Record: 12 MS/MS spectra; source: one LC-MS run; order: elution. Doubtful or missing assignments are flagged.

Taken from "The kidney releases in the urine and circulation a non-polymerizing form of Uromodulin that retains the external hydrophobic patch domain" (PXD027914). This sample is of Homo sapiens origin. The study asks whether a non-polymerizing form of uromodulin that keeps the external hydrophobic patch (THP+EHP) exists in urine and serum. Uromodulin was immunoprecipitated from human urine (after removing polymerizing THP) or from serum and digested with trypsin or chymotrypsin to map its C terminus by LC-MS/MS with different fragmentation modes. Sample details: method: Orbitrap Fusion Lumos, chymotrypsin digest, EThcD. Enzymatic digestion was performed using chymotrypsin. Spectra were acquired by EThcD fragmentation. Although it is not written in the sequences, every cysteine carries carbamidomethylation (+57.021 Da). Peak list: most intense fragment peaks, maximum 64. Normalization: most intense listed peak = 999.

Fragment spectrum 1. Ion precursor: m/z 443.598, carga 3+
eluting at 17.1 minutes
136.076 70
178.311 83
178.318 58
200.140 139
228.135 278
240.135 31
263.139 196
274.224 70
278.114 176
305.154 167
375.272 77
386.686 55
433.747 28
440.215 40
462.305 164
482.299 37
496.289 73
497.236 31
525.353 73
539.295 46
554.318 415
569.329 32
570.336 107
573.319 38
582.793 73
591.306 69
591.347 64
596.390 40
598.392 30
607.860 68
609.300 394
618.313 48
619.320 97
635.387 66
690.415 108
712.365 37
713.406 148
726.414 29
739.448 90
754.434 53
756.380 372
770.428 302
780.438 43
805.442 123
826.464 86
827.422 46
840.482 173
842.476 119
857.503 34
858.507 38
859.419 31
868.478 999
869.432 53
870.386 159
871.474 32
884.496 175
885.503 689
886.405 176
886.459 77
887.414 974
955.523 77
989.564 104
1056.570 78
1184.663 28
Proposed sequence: KKTSEVDLAKPL
Reliability: very high, 99%
Modified residues: none
Annotated peaks:
525.353,z5
739.448,z7
955.523,z9
1056.570,z10
1184.663,z11
274.224,c2
375.272,c3
462.305,c4
591.347,c5
690.415,c6
805.442,c7
989.564,c9
607.860,c11²⁺

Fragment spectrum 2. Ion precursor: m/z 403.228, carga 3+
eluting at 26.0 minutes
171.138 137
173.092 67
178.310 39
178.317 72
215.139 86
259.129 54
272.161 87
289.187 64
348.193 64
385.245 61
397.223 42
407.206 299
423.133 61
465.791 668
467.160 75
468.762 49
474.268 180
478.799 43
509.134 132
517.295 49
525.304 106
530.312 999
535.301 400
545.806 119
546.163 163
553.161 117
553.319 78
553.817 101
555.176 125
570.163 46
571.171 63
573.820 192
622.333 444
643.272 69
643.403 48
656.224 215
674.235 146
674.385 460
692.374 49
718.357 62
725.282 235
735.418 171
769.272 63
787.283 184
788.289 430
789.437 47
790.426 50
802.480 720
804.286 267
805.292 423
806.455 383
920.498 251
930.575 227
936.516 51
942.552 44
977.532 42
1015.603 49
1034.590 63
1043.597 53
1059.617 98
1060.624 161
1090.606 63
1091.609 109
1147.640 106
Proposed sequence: TGINAISKKEF
Reliability: very high, 99%
Modified residues: none
Annotated peaks:
936.516,y8
468.762,y8²⁺
525.304,y9²⁺
553.817,y10²⁺
407.206,z3
535.301,z4
622.333,z5
735.418,z6
806.455,z7
920.498,z8
517.295,z9²⁺
1090.606,z10
545.806,z10²⁺
272.161,b3
289.187,c3
474.268,c5
674.385,c7
802.480,c8
930.575,c9
465.791,c9²⁺
1059.617,c10
530.312,c10²⁺
1034.590,z9+H
1091.609,z10+H
397.223,parent-H2O³⁺

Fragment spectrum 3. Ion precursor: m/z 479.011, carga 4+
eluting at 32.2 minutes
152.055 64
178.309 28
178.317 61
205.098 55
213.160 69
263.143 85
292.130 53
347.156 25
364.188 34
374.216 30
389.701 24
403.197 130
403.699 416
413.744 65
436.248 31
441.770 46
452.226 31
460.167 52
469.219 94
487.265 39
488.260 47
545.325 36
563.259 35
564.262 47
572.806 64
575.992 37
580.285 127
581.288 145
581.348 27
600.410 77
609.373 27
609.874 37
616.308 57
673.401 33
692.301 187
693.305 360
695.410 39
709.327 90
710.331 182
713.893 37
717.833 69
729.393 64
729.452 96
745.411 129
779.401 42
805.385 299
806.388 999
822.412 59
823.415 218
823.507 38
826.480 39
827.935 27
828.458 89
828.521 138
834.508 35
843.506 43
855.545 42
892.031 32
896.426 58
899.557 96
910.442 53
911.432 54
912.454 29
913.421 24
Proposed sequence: KNNNRQVCIDPKLKW
Reliability: high, 90%
Modified residues: only the fixed ones
Annotated peaks:
205.098,y1
713.893,z11²⁺
827.935,z13²⁺
374.216,c3
488.260,c4
436.248,c7²⁺
572.806,c9²⁺
575.992,c14³⁺

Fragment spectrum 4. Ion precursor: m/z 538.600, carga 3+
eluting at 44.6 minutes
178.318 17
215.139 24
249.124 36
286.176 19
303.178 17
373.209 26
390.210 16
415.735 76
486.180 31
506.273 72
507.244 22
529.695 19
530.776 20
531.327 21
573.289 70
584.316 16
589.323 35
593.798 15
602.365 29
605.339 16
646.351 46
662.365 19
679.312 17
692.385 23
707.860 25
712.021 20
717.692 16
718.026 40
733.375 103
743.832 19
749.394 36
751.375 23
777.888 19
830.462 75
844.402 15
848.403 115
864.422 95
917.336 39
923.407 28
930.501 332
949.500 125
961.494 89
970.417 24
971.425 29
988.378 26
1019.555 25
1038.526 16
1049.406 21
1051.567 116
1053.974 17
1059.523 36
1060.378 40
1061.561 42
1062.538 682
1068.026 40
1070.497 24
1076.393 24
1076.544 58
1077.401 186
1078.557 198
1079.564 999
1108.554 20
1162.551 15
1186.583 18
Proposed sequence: YGAGVARDPGFRSNF
Reliability: moderate, 80%
Lower-ranked matches: something unlisted - very low, 20%
Annotated peaks:
507.244,z4
923.407,z8
692.385,c7
961.494,c10
1108.554,c11
733.375,c14²⁺

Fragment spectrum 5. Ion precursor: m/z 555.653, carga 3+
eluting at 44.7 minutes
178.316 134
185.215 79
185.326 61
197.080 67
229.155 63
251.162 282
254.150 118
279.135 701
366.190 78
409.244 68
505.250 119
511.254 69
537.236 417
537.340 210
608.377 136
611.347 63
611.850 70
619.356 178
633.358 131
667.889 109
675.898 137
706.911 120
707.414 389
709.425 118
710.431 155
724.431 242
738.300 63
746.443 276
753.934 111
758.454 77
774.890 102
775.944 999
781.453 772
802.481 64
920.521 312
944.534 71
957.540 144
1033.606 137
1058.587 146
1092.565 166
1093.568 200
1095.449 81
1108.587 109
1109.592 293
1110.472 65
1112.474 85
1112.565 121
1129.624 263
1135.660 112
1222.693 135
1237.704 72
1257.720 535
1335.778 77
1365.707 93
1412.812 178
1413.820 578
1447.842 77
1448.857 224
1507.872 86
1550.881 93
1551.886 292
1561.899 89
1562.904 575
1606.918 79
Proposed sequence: SNIISTLNPTAKRHL
Reliability: very high, 99%
Modified residues: none
Annotated peaks:
1237.704,y11
619.356,y11²⁺
675.898,y12²⁺
409.244,z3
537.340,z4
608.377,z5
709.425,z6
920.521,z8
1033.606,z9
611.347,z11²⁺
667.889,z12²⁺
724.431,z13²⁺
1561.899,z14
781.453,z14²⁺
633.358,c6
746.443,c7
957.540,c9
1058.587,c10
1129.624,c11
1257.720,c12
1413.820,c13
707.414,c13²⁺
1550.881,c14
775.944,c14²⁺
254.150,z2+H
710.431,z6+H
1135.660,z10+H
1335.778,z12+H
1448.857,z13+H
1562.904,z14+H
1222.693,b12-H2O
611.850,b12-H2O²⁺
1412.812,c13-H

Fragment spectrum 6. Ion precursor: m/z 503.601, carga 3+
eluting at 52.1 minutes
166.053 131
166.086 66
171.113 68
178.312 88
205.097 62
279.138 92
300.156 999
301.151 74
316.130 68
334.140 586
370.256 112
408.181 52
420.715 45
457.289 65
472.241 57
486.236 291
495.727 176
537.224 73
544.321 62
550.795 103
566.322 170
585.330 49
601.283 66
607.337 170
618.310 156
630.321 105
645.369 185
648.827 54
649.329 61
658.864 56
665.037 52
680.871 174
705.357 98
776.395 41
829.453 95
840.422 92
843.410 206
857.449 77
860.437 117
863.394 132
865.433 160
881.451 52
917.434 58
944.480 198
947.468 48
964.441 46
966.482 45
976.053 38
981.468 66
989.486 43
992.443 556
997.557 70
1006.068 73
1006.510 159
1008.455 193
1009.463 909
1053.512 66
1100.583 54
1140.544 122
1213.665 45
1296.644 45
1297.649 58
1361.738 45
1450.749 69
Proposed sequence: VPRSSTSPDRIFF
Reliability: very high, 99%
Modified residues: none
Annotated peaks:
166.086,y1
881.451,y7
705.357,y12²⁺
566.322,z4
865.433,z7
966.482,z8
1053.512,z9
1140.544,z10
1296.644,z11
648.827,z11²⁺
370.256,c3
457.289,c4
544.321,c5
645.369,c6
829.453,c8
944.480,c9
1100.583,c10
550.795,c10²⁺
1213.665,c11
607.337,c11²⁺
680.871,c12²⁺
1297.649,z11+H
649.329,z11²⁺ 13C

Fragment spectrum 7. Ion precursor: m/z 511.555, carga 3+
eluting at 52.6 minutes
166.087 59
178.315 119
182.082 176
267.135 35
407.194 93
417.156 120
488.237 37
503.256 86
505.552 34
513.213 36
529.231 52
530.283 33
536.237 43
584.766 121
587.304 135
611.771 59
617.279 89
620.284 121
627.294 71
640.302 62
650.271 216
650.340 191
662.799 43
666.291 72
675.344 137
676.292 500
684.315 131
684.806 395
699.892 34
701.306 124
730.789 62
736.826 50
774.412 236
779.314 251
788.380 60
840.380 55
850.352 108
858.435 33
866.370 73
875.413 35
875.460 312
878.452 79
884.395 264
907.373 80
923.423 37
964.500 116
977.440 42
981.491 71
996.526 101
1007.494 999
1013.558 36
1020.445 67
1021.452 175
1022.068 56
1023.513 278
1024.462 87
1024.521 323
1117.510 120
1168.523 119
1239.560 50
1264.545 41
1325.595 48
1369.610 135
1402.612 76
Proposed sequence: DHM[Oxidation]LPGAEHFAEY
Reliability: very high, 99%
Modified residues: oxidation on M3
Annotated peaks:
182.082,y1
529.231,y4
666.291,y5
866.370,y7
1020.445,y9
650.271,z5
779.314,z6
850.352,z7
907.373,z8
1117.510,z10
1264.545,z11
701.306,z12²⁺
513.213,b4
611.771,b11²⁺
676.292,b12²⁺
417.156,c3
627.294,c5
684.315,c6
884.395,c8
1021.452,c9
1168.523,c10
584.766,c10²⁺
1239.560,c11
620.284,c11²⁺
684.806,c12²⁺
1402.612,z12+H
505.552,parent-H2O³⁺
Further peaks fit a co-eluting peptide: GLSETEPGSF, charge 2, m/z 512.24; its peaks: y1 166.087, y4 407.194, b5 488.237, y5 536.237, b6 617.279

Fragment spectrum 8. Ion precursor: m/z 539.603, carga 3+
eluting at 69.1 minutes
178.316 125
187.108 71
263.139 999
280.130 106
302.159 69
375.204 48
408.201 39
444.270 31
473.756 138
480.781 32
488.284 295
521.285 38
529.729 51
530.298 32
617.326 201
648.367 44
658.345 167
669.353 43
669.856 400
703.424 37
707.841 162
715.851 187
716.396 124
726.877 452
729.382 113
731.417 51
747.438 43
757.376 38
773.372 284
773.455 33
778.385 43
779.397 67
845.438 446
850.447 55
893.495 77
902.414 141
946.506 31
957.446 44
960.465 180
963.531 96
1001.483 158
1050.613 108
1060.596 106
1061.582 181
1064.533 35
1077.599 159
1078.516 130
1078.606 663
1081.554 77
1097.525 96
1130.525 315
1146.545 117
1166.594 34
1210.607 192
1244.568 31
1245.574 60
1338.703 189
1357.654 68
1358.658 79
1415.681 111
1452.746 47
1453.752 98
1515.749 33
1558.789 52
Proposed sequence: SVGLNEVEDHIKNY
Reliability: very high, 99%
Modified residues: none
Annotated peaks:
1146.545,y9
715.851,y12²⁺
408.201,z3
521.285,z4
658.345,z5
773.372,z6
902.414,z7
1001.483,z8
1130.525,z9
1244.568,z10
1357.654,z11
707.841,z12²⁺
757.376,z13²⁺
187.108,b2
488.284,c5
617.326,c6
716.396,c7
845.438,c8
960.465,c9
1097.525,c10
1210.607,c11
1338.703,c12
669.856,c12²⁺
1452.746,c13
726.877,c13²⁺
1245.574,z10+H
1358.658,z11+H
1415.681,z12+H

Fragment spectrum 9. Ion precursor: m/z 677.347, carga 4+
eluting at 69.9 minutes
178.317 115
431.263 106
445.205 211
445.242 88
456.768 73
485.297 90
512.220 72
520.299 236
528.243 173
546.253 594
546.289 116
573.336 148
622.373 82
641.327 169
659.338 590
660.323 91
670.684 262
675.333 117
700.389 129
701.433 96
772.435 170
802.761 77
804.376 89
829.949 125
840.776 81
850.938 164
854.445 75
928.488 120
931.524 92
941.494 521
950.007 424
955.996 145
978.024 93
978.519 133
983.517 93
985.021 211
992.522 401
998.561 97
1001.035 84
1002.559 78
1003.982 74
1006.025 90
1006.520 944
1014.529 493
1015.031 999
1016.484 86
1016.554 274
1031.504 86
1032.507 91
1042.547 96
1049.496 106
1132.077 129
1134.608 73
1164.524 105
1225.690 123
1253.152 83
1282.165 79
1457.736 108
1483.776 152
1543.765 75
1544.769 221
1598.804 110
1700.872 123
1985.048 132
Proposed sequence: EGIQKKETAKINWDQPAEAIHNW
Reliability: high, 90%
Modified residues: none
Annotated peaks:
840.776,y21³⁺
1049.496,z9
1164.524,z10
1003.982,z17²⁺
1132.077,z19²⁺
854.445,z22³⁺
445.242,c4
573.336,c5
701.433,c6
931.524,c8
1002.559,c9
622.373,c11²⁺
772.435,c13²⁺
829.949,c14²⁺
978.024,c17²⁺
1042.547,c18²⁺
1134.608,c20²⁺
978.519,c17²⁺ 13C

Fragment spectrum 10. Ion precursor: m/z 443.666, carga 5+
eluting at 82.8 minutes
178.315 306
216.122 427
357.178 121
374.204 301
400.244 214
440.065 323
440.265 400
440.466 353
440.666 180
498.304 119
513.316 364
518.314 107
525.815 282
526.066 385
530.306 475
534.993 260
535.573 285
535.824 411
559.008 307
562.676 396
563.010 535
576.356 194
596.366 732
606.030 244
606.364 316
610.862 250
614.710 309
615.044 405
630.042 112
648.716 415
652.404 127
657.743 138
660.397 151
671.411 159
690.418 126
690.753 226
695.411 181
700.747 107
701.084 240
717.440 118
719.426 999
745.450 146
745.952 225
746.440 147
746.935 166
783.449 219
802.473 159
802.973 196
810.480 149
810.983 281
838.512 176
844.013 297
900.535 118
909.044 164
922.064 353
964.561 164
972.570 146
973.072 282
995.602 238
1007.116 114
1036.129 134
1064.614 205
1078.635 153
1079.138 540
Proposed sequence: EGGIRVPGIVRWPGKVPAGRL
Reliability: very high, 99%
Modified residues: none
Annotated peaks:
513.316,y5
534.993,y15³⁺
657.743,y18³⁺
400.244,z4
596.366,z6
1064.614,z10
610.862,z11²⁺
660.397,z12²⁺
745.450,z14²⁺
562.676,z16³⁺
614.710,z17³⁺
652.404,z18³⁺
671.411,z19³⁺
690.418,z20³⁺
357.178,b4
374.204,c4
530.306,c5
783.449,c8
995.602,c10
498.304,c10²⁺
576.356,c11²⁺
746.440,c14²⁺
810.480,c15²⁺
606.030,c17³⁺
972.570,c19²⁺
648.716,c19³⁺
700.747,c20³⁺
440.065,parent-H2O⁵⁺
440.265,parent-NH3⁵⁺
440.466,parent-NH3⁵⁺ 13C
440.666,parent-NH3⁵⁺ 13C2
563.010,z16³⁺ 13C
606.364,c17³⁺ 13C
615.044,z17³⁺ 13C
690.753,z20³⁺ 13C
701.084,c20³⁺ 13C
745.952,z14²⁺ 13C
746.935,c14²⁺ 13C
810.983,c15²⁺ 13C
973.072,c19²⁺ 13C

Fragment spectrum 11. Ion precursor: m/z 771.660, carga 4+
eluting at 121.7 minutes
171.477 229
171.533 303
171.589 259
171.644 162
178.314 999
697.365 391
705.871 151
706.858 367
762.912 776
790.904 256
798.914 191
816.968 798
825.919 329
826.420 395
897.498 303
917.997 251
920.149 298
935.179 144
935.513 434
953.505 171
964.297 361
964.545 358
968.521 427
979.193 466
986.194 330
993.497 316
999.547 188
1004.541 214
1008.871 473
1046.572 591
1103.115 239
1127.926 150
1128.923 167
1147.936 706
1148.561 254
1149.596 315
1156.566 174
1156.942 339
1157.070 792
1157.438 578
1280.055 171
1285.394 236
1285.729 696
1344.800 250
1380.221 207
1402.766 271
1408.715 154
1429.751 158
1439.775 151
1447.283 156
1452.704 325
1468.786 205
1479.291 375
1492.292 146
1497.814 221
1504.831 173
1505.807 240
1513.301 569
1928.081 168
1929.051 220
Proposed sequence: [Gln->pyro-Glu]-QVVNLPIVERPVCKDSTRIRITDNMF
Reliability: high, 90%
Modified residues: cyclisation to pyroglutamate on the N-terminus
Annotated peaks:
798.914,y13²⁺
993.497,z8
1149.596,z9
1452.704,z12
790.904,z13²⁺
920.149,z23³⁺
986.194,z25³⁺
1344.800,c12
1504.831,c13
816.968,c14²⁺
917.997,c16²⁺
968.521,c17²⁺
1046.572,c18²⁺
1103.115,c19²⁺
897.498,c23³⁺
1402.766,c24²⁺
935.513,c24³⁺
979.193,c25³⁺

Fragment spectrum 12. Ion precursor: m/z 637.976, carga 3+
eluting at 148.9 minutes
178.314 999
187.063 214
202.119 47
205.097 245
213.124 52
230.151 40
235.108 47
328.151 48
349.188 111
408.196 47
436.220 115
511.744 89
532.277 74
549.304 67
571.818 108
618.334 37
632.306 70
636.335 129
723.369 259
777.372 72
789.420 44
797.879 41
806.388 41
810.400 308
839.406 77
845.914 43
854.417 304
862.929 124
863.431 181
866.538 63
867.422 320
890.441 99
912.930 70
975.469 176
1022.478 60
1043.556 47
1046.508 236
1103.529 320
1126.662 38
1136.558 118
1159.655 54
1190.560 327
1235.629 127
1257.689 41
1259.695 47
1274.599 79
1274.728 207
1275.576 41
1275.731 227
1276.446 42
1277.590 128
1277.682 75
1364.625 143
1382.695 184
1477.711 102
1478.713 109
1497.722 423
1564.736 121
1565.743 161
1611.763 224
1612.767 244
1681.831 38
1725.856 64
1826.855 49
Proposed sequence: AYPSISSSGATPVFDNIW
Reliability: very high, 99%
Modified residues: none
Annotated peaks:
205.097,y1
890.441,y7
777.372,z6
975.469,z8
1046.508,z9
1103.529,z10
1190.560,z11
1277.590,z12
1364.625,z13
1477.711,z14
1564.736,z15
235.108,b2
532.277,b5
1022.478,b11
349.188,c3
436.220,c4
549.304,c5
636.335,c6
723.369,c7
810.400,c8
867.422,c9
1136.558,c12
1235.629,c13
1382.695,c14
1497.722,c15
1611.763,c16
1478.713,z14+H
1565.743,z15+H
632.306,parent-NH3³⁺
1612.767,c16 13C